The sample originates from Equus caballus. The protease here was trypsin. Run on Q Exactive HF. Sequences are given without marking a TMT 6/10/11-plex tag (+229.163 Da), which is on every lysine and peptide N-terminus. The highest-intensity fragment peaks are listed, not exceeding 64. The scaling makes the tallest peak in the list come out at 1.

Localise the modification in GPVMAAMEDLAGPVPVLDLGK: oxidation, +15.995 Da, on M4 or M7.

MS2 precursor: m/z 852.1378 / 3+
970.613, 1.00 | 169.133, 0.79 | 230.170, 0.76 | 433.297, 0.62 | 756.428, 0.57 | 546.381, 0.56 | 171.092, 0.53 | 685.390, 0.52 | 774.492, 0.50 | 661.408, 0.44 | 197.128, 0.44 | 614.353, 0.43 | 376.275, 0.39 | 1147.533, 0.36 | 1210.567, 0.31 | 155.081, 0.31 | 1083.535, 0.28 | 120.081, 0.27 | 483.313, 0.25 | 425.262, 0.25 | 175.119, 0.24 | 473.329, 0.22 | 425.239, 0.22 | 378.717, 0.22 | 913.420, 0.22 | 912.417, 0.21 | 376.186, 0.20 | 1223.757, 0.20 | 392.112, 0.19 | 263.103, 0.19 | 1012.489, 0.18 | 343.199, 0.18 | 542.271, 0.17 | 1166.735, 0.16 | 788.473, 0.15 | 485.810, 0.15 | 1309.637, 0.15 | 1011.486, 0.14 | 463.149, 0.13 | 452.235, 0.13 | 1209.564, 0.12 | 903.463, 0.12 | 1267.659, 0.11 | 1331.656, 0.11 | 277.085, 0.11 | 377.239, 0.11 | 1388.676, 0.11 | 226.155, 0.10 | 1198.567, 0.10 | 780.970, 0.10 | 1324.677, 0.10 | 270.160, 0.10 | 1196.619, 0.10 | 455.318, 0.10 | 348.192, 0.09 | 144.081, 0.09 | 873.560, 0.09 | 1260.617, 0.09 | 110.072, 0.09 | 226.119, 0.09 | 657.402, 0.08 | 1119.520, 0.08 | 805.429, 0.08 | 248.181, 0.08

Putting the modification on M7 matches b4 at 614.353, b5 at 685.390 and b6 at 756.428; putting it on M4 does not. The site is M7: GPVMAAM(+15.99)EDLAGPVPVLDLGK.

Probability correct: 99%
Annotation:
155.081: GP internal
169.133: PV-CO internal
197.128: PV internal
226.119: AGP internal
230.170: intact tag
277.085: M(+15.99)E internal
376.275: y1
392.112: M(+15.99)ED internal
425.239: PVLD internal
433.297: y2
455.318: a3
463.149: AM(+15.99)ED internal
483.313: b3
485.810: y7 2+
546.381: y3
614.353: b4
657.402: a5
661.408: y4
685.390: b5
756.428: b6
774.492: y5
873.560: y6
903.463: b7
970.613: y7
1083.535: b9-CH4SO
1147.533: b9
1166.735: y9
1196.619: b10-CH4SO
1223.757: y10
1260.617: b10
1267.659: b11-CH4SO
1324.677: b12-CH4SO
1331.656: b11
1388.676: b12